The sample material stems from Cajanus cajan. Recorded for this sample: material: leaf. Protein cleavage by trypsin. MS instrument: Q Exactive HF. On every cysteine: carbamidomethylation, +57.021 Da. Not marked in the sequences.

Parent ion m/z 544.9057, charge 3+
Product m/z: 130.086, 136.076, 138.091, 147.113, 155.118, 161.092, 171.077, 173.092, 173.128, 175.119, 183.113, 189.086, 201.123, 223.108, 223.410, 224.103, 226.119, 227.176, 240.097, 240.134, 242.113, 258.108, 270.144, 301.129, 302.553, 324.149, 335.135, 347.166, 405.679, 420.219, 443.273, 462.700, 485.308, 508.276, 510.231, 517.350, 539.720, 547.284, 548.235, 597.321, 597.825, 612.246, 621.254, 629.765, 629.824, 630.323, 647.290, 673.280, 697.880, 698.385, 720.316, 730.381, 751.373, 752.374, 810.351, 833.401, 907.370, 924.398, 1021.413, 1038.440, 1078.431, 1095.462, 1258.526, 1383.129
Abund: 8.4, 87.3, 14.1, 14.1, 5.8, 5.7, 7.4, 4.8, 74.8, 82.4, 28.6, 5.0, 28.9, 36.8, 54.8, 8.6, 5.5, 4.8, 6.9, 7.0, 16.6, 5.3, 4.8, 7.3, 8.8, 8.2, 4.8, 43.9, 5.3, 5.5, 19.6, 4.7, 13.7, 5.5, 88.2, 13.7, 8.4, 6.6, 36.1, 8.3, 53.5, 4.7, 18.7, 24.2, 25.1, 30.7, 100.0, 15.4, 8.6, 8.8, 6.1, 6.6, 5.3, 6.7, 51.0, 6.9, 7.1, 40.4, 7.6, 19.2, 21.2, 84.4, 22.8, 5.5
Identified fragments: y1+ +R = 175.12, y3+ +GD = 347.17, y4+ +Y = 510.23, y5+ +H = 647.29, y5++ = 324.15, y6+ +Y = 810.35, y6++ = 405.68, y7+ +N = 924.40, y7++ = 462.70, y8+ +N = 1038.44, y9+ +G = 1095.46, y9++ = 548.24, y10+ +Y = 1258.53, y10++ = 629.77, y11++ +S = 673.28, b2+ +VT = 201.12, y7-NH3+ = 907.37, y8-NH3+ = 1021.41, y9-NH3+ = 1078.43, y9-NH3++ = 539.72, y10-NH3++ = 621.25, b2-H2O+ = 183.11, b3-H2O+ = 270.14, a2+ = 173.13, int TS-CO = 161.09, int TS-H2O = 171.08, int TS = 189.09, int YH = 301.13, int YGN = 335.14, imm Y = 136.08
First choice: VTSSYGNNYHYGDR
Estimated probability: 99%
Modified residues: none
Calculated monoisotopic mass: 1631.6964 Da
Matched intensity: 68%
Source protein: Transmembrane emp24 domain-containing protein 10 (KK1_041337, A0A151R4H0)
Species: Cajanus cajan